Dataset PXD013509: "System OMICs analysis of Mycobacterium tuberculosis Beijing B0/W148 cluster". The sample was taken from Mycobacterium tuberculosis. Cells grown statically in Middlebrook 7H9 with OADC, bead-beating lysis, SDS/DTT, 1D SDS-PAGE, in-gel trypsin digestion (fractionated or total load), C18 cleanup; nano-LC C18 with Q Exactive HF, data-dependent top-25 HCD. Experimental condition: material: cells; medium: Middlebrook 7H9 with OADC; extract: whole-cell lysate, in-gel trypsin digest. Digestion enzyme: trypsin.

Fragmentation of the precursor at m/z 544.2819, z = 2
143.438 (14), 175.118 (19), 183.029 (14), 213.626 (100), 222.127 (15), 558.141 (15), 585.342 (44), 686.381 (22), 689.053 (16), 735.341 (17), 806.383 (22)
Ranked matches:
1. APLAC[Carbamidomethyl]LSEAR, 90%
Explained intensity: 19%
Measured neutral mass: 1086.549 Da
Residues whose order the peaks leave open: A1-L3, C5-A9
Annotation: 175.118 = y1 | 735.341 = y6 | 806.383 = y7